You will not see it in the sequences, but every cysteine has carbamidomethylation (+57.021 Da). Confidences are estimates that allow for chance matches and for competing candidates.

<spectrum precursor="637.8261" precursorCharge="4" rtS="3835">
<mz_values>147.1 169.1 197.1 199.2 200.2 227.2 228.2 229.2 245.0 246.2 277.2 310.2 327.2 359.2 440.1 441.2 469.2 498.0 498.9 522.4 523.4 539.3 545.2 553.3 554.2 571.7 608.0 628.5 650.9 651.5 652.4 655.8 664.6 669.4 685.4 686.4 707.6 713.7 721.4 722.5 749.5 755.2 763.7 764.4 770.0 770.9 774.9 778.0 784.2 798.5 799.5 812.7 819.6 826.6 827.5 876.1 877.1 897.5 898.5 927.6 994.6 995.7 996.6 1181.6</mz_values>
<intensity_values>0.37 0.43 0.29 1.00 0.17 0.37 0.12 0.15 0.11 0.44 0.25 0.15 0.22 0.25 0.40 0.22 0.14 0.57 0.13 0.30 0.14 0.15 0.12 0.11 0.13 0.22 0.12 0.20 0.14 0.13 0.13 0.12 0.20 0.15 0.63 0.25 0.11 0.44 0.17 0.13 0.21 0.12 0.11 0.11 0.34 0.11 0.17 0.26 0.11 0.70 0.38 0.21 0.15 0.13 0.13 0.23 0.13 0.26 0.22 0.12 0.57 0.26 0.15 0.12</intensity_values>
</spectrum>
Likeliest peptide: ILDESHSIDKDN(+0.98)GEPVIYYLVK
Certainty: 0.90
Modifications: deamidation on N12 | Molecular formula: C115H178N26O39 | Matched intensity: 56% | Bonds covered: 14 of 21 | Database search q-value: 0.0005 | Protein match: Chromodomain-helicase-DNA-binding protein 8 (CHD8, Q9HCK8) | Residues: 729-750 | Precursor neutral mass: 2547.275 Da
Ion assignments: y1 (147.1), y2 (246.2), y3 (359.2), y4 (522.4), y5 (685.4), y6 (798.5), y7 (897.5), y8 (994.6), y8++ (498.0), y13++ (770.0), y14++ (827.5), y16++ (927.6), y17+++ (664.6), b2 (227.2), b13++ (713.7), b14++ (778.0), b15++ (826.6), b16++ (876.1), y2-NH3 (229.2), b7-H2O (764.4), a2 (199.2), y5 isotope (686.4), y6 isotope (799.5), y8 isotope (995.7)

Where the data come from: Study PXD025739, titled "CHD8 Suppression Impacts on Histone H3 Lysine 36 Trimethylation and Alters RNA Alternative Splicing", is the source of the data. Sample source (organism): Homo sapiens. The study examines how suppression of the autism-associated chromatin remodeler CHD8 affects histone marks and alternative splicing in human iPSC-derived neural progenitors. The mass spectrometry part maps the CHD8 interactome by immunoprecipitating endogenous CHD8 from nuclear extracts with two independent antibodies (N- and C-terminal) against IgG controls, in biological replicates. Digest: trypsin. Acquisition: HCD on Orbitrap Fusion. The fragment scans are low resolution (about ±0.5 m/z).